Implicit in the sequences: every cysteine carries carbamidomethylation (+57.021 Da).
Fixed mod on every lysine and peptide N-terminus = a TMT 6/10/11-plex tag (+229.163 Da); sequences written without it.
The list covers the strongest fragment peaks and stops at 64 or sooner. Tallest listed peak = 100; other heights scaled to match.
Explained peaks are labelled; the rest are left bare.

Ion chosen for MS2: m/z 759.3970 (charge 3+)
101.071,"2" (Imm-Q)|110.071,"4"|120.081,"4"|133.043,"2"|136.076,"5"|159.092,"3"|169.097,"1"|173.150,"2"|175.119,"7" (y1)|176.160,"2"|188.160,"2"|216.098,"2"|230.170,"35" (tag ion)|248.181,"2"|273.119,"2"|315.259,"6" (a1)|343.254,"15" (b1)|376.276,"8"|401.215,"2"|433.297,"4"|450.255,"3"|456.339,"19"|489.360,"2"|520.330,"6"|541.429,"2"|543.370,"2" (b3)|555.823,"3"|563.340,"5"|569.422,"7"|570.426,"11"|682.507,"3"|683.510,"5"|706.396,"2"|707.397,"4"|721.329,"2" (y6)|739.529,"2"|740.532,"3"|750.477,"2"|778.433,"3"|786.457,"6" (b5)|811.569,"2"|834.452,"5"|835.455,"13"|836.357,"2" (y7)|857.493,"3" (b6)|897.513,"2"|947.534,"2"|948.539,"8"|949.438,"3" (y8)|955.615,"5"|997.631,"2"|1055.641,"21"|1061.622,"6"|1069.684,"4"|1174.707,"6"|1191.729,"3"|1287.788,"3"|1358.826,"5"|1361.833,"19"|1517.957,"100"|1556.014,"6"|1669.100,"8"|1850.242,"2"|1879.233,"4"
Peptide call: LSLQDAVSQGVIDQDMATR 85%
Mods: only the fixed ones
Monoisotopic mass: 2275.1681 Da
Bonds covered: 8 of 18
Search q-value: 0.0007
Source protein: Desmoplakin (DSP, P15924)
Organism: Homo sapiens
Order taken from the database: S2-L3, Q4-D5, V7-V11, Q14-T18

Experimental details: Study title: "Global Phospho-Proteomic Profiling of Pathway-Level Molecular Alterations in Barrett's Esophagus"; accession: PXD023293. The sample was obtained from Homo sapiens. Experimental condition: material: esophageal biopsy; multiplexed: Barrett's esophagus, paired adjacent normal and non-Barrett's control biopsies. Digestion of the proteins employed trypsin. Analysis was carried out on Q Exactive HF-X. Fragments with a clear isotope pattern were recalculated as singly charged ions.